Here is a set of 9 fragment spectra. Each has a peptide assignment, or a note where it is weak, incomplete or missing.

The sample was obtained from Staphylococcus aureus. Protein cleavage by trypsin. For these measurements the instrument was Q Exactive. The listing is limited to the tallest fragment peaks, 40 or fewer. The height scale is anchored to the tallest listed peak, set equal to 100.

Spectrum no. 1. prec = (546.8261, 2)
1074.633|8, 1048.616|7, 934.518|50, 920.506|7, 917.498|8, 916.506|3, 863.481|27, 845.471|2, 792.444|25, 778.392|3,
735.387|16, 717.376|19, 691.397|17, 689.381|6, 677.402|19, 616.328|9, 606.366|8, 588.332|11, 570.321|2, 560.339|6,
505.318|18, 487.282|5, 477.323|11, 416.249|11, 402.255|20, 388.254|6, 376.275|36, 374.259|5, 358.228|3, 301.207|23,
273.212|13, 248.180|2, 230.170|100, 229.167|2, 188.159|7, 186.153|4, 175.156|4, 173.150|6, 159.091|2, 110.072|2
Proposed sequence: unassigned

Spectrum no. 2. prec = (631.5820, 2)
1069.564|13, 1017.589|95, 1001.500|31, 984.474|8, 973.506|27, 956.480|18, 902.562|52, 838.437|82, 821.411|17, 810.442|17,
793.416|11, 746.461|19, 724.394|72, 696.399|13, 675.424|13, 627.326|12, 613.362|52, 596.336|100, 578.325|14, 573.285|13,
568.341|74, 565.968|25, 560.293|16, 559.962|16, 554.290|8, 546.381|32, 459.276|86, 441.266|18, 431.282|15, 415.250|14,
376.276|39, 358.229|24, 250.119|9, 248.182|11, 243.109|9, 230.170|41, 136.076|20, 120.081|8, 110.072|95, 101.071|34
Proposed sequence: not identified

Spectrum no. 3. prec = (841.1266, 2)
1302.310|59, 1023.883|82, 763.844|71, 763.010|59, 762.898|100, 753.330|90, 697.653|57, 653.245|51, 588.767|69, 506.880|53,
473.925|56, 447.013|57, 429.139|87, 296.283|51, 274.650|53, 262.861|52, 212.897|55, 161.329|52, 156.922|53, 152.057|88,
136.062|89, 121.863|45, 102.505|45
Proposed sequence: none found

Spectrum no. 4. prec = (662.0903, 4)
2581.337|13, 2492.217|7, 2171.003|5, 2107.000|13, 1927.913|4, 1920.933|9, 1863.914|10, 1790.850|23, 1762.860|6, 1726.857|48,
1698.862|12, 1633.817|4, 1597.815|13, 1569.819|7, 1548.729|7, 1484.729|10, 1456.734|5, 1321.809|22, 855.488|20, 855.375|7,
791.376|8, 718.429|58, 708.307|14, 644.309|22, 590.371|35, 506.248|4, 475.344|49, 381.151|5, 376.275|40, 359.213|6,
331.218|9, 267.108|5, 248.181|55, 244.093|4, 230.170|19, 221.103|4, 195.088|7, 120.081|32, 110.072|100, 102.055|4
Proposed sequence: unassigned

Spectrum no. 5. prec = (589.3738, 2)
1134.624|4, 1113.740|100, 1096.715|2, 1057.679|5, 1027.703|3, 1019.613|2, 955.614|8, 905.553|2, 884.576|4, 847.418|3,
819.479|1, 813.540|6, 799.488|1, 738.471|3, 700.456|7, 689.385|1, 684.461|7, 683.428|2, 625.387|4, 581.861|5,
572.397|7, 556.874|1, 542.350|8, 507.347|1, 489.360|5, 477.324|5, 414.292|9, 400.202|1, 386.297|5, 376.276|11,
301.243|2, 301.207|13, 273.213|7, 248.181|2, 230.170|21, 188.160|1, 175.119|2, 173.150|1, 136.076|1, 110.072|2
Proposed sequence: (tmt)-ALGM(ox)ALK(tmt)
Confidence in the match: 65%
Runners-up: none in contention
Interpreted peaks:
* 230.170 = tag ion
* 273.213 = a1
* 301.207 = b1
* 376.276 = y1
* 386.297 = a2
* 414.292 = b2
* 489.360 = y2
* 625.387 = b5-64
* 689.385 = b5
* 700.456 = y5-64
* 738.471 = b6-64
* 813.540 = y6-64

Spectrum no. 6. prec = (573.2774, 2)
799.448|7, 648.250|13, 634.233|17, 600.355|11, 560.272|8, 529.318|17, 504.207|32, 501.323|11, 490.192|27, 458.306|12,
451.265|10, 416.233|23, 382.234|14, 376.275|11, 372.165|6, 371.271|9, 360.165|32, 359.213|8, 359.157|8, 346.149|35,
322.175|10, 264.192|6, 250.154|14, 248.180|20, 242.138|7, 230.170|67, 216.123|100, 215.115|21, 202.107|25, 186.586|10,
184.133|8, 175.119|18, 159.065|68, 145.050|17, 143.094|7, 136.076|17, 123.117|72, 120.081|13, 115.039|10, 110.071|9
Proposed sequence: none found

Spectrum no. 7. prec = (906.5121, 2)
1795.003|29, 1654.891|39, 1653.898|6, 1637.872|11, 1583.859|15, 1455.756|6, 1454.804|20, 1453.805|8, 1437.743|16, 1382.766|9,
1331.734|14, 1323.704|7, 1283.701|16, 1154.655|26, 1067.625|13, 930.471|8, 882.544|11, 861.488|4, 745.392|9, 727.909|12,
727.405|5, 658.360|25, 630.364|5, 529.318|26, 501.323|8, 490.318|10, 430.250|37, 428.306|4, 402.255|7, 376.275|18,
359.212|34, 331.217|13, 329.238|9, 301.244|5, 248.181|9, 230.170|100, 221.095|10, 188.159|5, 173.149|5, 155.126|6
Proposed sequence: unknown

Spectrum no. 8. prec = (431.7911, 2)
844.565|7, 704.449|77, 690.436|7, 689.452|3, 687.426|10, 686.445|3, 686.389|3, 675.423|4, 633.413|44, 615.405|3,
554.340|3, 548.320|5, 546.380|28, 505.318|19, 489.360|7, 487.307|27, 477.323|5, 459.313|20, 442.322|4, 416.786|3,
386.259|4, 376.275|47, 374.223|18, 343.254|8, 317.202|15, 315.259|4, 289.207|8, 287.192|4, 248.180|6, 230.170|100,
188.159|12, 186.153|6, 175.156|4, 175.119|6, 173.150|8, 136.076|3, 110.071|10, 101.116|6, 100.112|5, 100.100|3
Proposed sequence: no peptide assigned

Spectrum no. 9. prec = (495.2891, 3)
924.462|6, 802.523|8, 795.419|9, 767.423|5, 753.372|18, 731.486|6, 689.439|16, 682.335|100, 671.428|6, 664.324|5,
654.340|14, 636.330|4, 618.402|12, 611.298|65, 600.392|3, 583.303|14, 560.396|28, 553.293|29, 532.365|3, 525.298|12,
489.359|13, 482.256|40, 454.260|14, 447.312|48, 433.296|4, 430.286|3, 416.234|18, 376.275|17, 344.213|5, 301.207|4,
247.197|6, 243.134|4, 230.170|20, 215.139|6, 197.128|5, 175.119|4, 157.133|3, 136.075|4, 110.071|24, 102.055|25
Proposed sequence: (ac)-M(ox)K(tmt)FTELAK(tmt)
Confidence in the match: 35%
Runners-up: none in contention
Interpreted peaks:
* 102.055 = E immonium
* 230.170 = tag ion
* 376.275 = y1
* 430.286 = y2-17
* 447.312 = y2
* 560.396 = y3
* 671.428 = y4-18
* 689.439 = y4
* 795.419 = b4
* 924.462 = b5